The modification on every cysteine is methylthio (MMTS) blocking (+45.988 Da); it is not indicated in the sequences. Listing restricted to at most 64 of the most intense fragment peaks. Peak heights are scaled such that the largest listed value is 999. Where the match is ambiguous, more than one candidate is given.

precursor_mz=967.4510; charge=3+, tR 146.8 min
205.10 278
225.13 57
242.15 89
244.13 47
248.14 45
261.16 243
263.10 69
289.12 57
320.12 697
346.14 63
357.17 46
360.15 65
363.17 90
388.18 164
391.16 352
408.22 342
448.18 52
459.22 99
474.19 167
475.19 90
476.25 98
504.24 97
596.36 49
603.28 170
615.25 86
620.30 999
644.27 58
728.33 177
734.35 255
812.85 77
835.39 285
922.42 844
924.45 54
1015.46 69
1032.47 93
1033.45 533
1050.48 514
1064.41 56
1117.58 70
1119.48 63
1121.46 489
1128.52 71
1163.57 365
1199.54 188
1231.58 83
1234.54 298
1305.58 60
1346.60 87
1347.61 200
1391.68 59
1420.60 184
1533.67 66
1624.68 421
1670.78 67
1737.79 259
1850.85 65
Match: GFDALGYQEHIDYDIIQSTNPDFNK (99%)
Monoisotopic mass: 2899.3301 Da
Mass error: +0.4 ppm
Explained intensity: 71%
Backbone bonds with an ion: 16 of 24
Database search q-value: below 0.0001
Source protein: RNA cytidine acetyltransferase (KRE33, P53914)
Location: 328-352
Neutral mass: 2899.331 Da
Order taken from the database: G1-F2, G6-I11, P21-D22, N24-K25
Assigned peaks:
205.10 278 b2
225.13 57 n/a
242.15 89 internal IQ
244.13 47 y2-NH3
248.14 45 n/a
261.16 243 y2
263.10 69 internal FD
289.12 57 n/a
320.12 697 b3
346.14 63 n/a
357.17 46 n/a
360.15 65 internal PDF
363.17 90 a4
388.18 164 n/a
391.16 352 b4
408.22 342 y3
448.18 52 n/a
459.22 99 n/a
474.19 167 n/a
475.19 90 n/a
476.25 98 a5
504.24 97 b5
596.36 49 n/a
603.28 170 y5-NH3
615.25 86 n/a
620.30 999 y5
644.27 58 n/a
728.33 177 n/a
734.35 255 y6
812.85 77 b14²⁺
835.39 285 y7
922.42 844 y8
924.45 54 n/a
1015.46 69 n/a
1032.47 93 y9-H2O
1033.45 533 y9-NH3
1050.48 514 y9
1064.41 56 n/a
1117.58 70 n/a
1119.48 63 n/a
1121.46 489 n/a
1128.52 71 n/a
1163.57 365 y10
1199.54 188 n/a
1231.58 83 b11
1234.54 298 n/a
1305.58 60 n/a
1346.60 87 b12
1347.61 200 n/a
1391.68 59 y12
1420.60 184 n/a
1533.67 66 n/a
1624.68 421 b14
1670.78 67 n/a
1737.79 259 b15
1850.85 65 b16

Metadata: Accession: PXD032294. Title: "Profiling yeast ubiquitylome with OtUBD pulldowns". Sample species: Saccharomyces cerevisiae. Sample details: material: whole cell lysate, affinity pulldown eluate; medium: YPD; time: mid-exponential phase. Proteolysis was carried out with trypsin. Acquisition was done on Q Exactive.